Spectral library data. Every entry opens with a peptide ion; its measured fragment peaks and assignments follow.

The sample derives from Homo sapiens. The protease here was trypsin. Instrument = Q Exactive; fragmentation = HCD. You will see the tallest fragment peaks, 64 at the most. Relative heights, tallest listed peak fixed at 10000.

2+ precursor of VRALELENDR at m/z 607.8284
101.071; 357 / 102.055; 340 immonium E / 109.051; 380 / 110.071; 2318 / 112.087; 421 immonium R-NH3 / 115.087; 282 / 120.081; 286 / 129.102; 2929 / 130.086; 388 / 136.076; 546 /
139.021; 484 / 147.113; 699 / 158.092; 468 y(1)-NH3+ / 162.102; 401 / 166.061; 2058 / 175.119; 4202 y(1)+ / 187.144; 331 / 197.128; 316 / 201.087; 317 / 207.124; 1199 /
215.139; 728 / 223.155; 730 / 226.118; 306 / 235.119; 7089 / 237.123; 639 / 239.150; 1053 b(2)-NH3+ / 243.133; 433 / 251.150; 1210 / 256.177; 541 b(2)+ / 275.207; 464 /
310.187; 499 b(3)-NH3+ / 348.203; 781 / 350.182; 380 / 385.088; 1358 / 387.162; 334 y(3)-NH3+ / 404.188; 592 y(3)+ / 484.234; 300 / 538.261; 468 / 549.784; 288 y(9)-NH3++ / 559.325; 611 /
559.774; 3357 / 564.766; 1506 / 569.341; 972 b(5)+ / 579.280; 506 / 583.250; 1150 / 599.313; 874 precursor-NH3++ / 637.331; 466 / 646.315; 923 y(5)+ / 682.424; 308 b(6)+ / 775.353; 555 y(6)+ /
797.360; 1815 / 811.467; 997 b(7)+ / 844.919; 272 / 858.460; 340 / 868.397; 7370 / 888.443; 796 y(7)+ / 950.470; 422 / 959.478; 2064 y(8)+ / 981.480; 10000 / 991.463; 312 /
1040.537; 2299 b(9)+ / 1058.541; 480 / 1098.547; 392 y(9)-NH3+ / 1118.540; 693
Est. probability: 0.99

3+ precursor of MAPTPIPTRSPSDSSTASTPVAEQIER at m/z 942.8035
104.609; 597 / 129.102; 1098 / 171.113; 2239 int. VA / 175.090; 1220 a(2)+ / 175.119; 866 y(1)+ / 181.097; 547 int. PT-H2O / 183.149; 1862 int. PI-CO / 197.128; 627 int. PV / 199.108; 3037 int. PT / 203.085; 1198 b(2)+ /
209.092; 812 / 211.144; 809 int. PI / 215.139; 586 / 278.150; 745 / 300.138; 661 b(3)+ / 401.185; 623 b(4)+ / 409.245; 1131 int. PTPI / 471.256; 2306 y(8)++ / 521.780; 646 y(9)++ / 538.235; 567 /
545.304; 560 y(4)+ / 674.345; 824 y(5)+ / 700.344; 588 / 703.846; 646 / 739.366; 847 / 741.002; 455 / 741.349; 507 / 745.382; 2431 y(6)+ / 783.383; 504 / 808.895; 933 /
840.897; 3385 b(17)-NH3++ / 844.449; 726 y(7)+ / 898.411; 1768 / 902.409; 530 / 921.108; 539 / 927.447; 755 / 951.487; 850 / 954.951; 1024 / 978.525; 871 / 998.447; 508 /
1042.551; 2370 y(9)+ / 1069.490; 544 / 1078.487; 1937 / 1087.504; 512 / 1090.527; 833 / 1093.562; 919 / 1099.536; 638 y(21)-H2O++ / 1108.541; 5044 y(21)++ / 1129.584; 4363 y(10)+ / 1165.585; 511 /
1185.546; 843 / 1195.600; 885 / 1200.619; 1658 y(11)+ / 1204.601; 515 y(23)-H2O++ / 1213.610; 10000 y(23)++ / 1264.134; 874 y(24)++ / 1269.123; 531 / 1297.635; 562 / 1301.665; 676 y(12)+ / 1304.152; 511 y(25)-NH3++ /
1312.661; 2383 y(25)++ / 1388.697; 506 y(13)+ / 1475.725; 942 y(14)+ / 1680.788; 474 b(17)-NH3+
Est. probability: 0.99

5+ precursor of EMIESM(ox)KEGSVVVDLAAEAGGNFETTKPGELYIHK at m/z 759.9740
102.055; 3330 a(1)+ / 110.072; 2576 immonium H / 120.081; 1561 immonium F / 129.102; 3071 y(1)-H2O+ / 143.081; 1209 int. AA / 147.113; 1031 y(1)+ / 173.092; 1697 int. AE-CO / 185.092; 1384 / 199.144; 949 int. VV / 201.087; 3547 int. AE /
201.123; 1083 int. DL-CO / 211.144; 1087 / 215.103; 1310 int. VD / 229.118; 1180 int. DL / 233.095; 2296 a(2)+ / 243.134; 1270 int. IE / 261.090; 3062 b(2)+ / 266.161; 1708 y(2)-H2O+ / 272.124; 1628 int. AAE / 284.172; 4285 y(2)+ /
300.155; 1055 int. DLA / 314.171; 2876 int. VVD / 340.187; 1754 / 356.164; 1587 b(3)-H2O+ / 374.174; 1076 b(3)+ / 397.256; 1011 y(3)+ / 439.255; 1266 / 601.265; 1204 / 610.270; 2036 b(11)-H2O++ / 619.275; 1261 b(11)++ /
643.858; 1473 y(11)++ / 645.815; 1431 / 659.804; 2314 b(12)-H2O++ / 665.291; 1802 / 668.809; 2437 b(12)++ / 673.337; 7188 / 708.381; 1913 y(12)++ / 766.851; 1012 b(14)-H2O++ / 775.856; 5415 b(14)++ / 781.914; 1581 y(13)++ /
794.334; 2861 / 823.397; 990 b(15)-H2O++ / 832.401; 1453 b(15)++ / 838.936; 943 y(14)++ / 858.922; 1113 / 867.445; 2423 y(15)++ / 887.448; 1370 y(16)-NH3++ / 895.956; 10000 y(16)++ / 907.419; 4373 / 922.965; 1215 y(17)-NH3++ /
931.475; 7329 y(17)++ / 956.519; 7661 y(8)+ / 986.991; 1228 y(18)-H2O++ / 995.996; 3621 y(18)++ / 1006.486; 2876 / 1031.515; 3406 y(19)++ / 1048.496; 1031 / 1067.033; 1364 y(20)++ / 1120.461; 1053 b(10)-H2O+ / 1135.530; 2476 /
1177.541; 956 / 1219.533; 1521 b(11)-H2O+ / 1237.544; 1356 b(11)+ / 1286.712; 1100 y(11)+
Est. probability: 0.99

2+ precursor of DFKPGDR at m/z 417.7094
102.055; 104 / 110.072; 422 / 112.087; 143 immonium R-NH3 / 120.081; 574 immonium F / 128.107; 429 / 129.102; 8027 / 130.086; 195 / 136.076; 183 / 138.091; 107 / 147.113; 289 /
155.118; 100 / 158.092; 208 y(1)-NH3+ / 173.128; 844 / 175.087; 195 / 175.119; 1865 y(1)+ / 180.101; 120 / 185.165; 151 / 201.123; 389 / 217.097; 179 / 218.150; 209 /
222.614; 261 y(4)++ / 235.108; 1825 a(2)+ / 240.134; 187 / 248.161; 539 / 270.108; 199 int. PGD / 276.170; 512 int. FK / 278.148; 283 y(5)-NH3++ / 286.155; 144 / 286.661; 811 y(5)++ / 287.135; 190 /
347.167; 230 y(3)+ / 359.192; 280 / 360.195; 305 y(6)++ / 365.187; 220 / 373.186; 120 b(3)-H2O+ / 377.202; 131 / 384.188; 130 / 426.209; 155 y(4)-H2O+ / 427.193; 648 y(4)-NH3+ / 444.219; 10000 y(4)+ /
470.224; 110 / 488.233; 122 / 490.286; 107 / 554.305; 132 y(5)-H2O+ / 572.314; 1130 y(5)+ / 574.294; 260 / 577.317; 212 / 616.327; 114 / 621.302; 128 / 634.340; 1226 /
717.378; 155 / 735.387; 1139
Est. probability: 0.98

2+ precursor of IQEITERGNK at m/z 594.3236
100.076; 805 / 101.071; 566 immonium Q / 110.072; 1010 / 129.102; 2583 y(1)-H2O+ / 130.086; 1086 y(1)-NH3+ / 131.118; 2289 / 145.097; 1646 / 147.113; 1547 y(1)+ / 155.081; 476 / 173.092; 1315 /
175.119; 449 / 187.144; 1183 int. IT-CO / 197.128; 644 int. IT-H2O / 214.155; 608 a(2)+ / 215.139; 1028 int. IT / 225.123; 1418 b(2)-NH3+ / 242.150; 3511 b(2)+ / 243.134; 810 int. EI / 258.109; 798 int. QE / 258.144; 855 /
268.166; 1432 / 276.155; 847 / 371.192; 2231 b(3)+ / 413.214; 884 / 442.698; 721 / 451.704; 557 / 473.749; 653 y(8)++ / 476.248; 745 / 508.247; 1488 / 510.228; 455 /
519.768; 520 / 520.263; 443 / 527.257; 1093 / 528.774; 1686 y(9)-H2O++ / 529.268; 3586 y(9)-NH3++ / 537.780; 1595 y(9)++ / 558.772; 809 / 562.289; 572 / 576.276; 686 / 576.805; 867 /
603.319; 572 y(5)+ / 626.326; 1266 / 689.356; 630 / 704.367; 3438 y(6)+ / 709.362; 1497 / 773.359; 1736 / 779.348; 435 / 800.423; 468 y(7)-NH3+ / 812.400; 490 / 817.451; 3391 y(7)+ /
818.396; 741 / 820.390; 512 / 838.403; 1752 / 876.402; 675 / 884.389; 722 / 902.401; 2637 / 928.485; 1052 y(8)-H2O+ / 929.471; 1141 y(8)-NH3+ / 946.494; 10000 y(8)+ / 951.486; 1031 /
1015.485; 1445 / 1041.529; 624 b(9)+ / 1057.525; 1065 y(9)-NH3+ / 1074.557; 1079 y(9)+
Est. probability: 0.99